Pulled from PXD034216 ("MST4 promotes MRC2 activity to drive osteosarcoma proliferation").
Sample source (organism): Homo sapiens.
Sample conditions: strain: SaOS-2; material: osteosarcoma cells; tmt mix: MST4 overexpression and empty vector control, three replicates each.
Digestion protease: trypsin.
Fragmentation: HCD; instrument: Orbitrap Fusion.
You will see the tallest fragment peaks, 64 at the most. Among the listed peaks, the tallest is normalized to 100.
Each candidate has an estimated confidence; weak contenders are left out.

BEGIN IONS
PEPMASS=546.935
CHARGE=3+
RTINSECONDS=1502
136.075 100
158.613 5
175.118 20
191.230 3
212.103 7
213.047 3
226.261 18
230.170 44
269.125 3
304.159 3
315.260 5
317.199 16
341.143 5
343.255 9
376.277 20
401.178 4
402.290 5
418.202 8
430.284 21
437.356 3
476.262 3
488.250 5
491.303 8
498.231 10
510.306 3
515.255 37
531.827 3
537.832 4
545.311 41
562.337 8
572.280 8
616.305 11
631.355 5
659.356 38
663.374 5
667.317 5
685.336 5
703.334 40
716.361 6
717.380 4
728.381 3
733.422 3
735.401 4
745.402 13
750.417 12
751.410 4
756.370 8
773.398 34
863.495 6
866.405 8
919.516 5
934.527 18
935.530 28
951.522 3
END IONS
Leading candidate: (+229.16)-SLDNNYSTPNER (99%)
Molecular formula: C65[13C]4H108N19[15N]O26
Calculated mass: 1637.7848 Da
Cleavages seen: 11 of 11
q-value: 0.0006
From protein: Catenin delta-1 (CTNND1, O60716)
Protein positions: 899-910
Organism: Homo sapiens
Fragment assignments: Y immonium at 136.075; intact tag at 230.170; b3 at 545.311; y6 at 703.334; b4 at 659.356; y4 at 515.255; b5 at 773.398; b2 at 430.284; y1 at 175.118; b1 at 317.199; a5 at 745.402; y5 at 616.305; y4-NH3 at 498.231; b5-NH3 at 756.370; y7 at 866.405; y3 at 418.202; int PN at 212.103; int PNE at 341.143; a4 at 631.355; a2 at 402.290; y3-NH3 at 401.178; y2 at 304.159